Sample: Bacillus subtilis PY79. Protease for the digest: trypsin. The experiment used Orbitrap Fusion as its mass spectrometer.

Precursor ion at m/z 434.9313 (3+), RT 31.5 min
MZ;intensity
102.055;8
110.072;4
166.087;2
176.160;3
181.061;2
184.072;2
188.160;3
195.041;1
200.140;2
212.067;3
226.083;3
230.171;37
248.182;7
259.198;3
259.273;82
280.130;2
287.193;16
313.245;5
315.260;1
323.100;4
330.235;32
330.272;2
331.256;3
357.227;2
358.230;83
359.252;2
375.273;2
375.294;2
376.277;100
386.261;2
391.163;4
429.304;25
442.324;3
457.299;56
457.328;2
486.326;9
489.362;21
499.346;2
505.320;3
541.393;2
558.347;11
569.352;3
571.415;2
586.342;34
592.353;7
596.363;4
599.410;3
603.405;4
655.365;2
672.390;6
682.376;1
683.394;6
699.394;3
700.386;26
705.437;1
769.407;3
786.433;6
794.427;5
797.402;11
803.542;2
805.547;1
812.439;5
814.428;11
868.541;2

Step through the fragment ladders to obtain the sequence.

Precursor m/z 434.9313, charge 3+, neutral mass 1301.772 Da.

y ions: C-terminus first, starting mass water plus a proton (19.018):
y1 376.277: +357.259 = K(+229.16)
y2 489.362: +113.085 = L/I
y3 603.405: +114.043 = N
What remains between the final y ion and the whole peptide (MH+)? 699.37 = residues left unassigned

b series, N-terminal end first, starting from the mass of a proton (1.007):
b1 287.193: +286.186 = G with the terminal +229.16
b2 358.230: +71.037 = A
b3 457.299: +99.069 = V
b4 586.342: +129.043 = E
b5 700.386: +114.044 = N
b6 814.428: +114.042 = N
Remaining mass between the last b ion and MH+ - H2O: 470.34 = a gap, perhaps K(+229.16) + L/I

Peptide: (tmt)-GAVENNLK(tmt) | calculated mass: 1301.771 Da. Telling L from I takes more than these masses.

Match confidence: almost certain, 99%
Matched peaks: immonium E = 102.055, whole tag = 230.171, a1 = 259.198, b1 = 287.193, a2 = 330.235, b2 = 358.230, y1-17 = 359.252, y1 = 376.277, a3 = 429.304, b3 = 457.299, y2 = 489.362, a4 = 558.347, b4 = 586.342, y3 = 603.405, a5 = 672.390, b5-18 = 682.376, b5 = 700.386, a6 = 786.433, b6-17 = 797.402, b6 = 814.428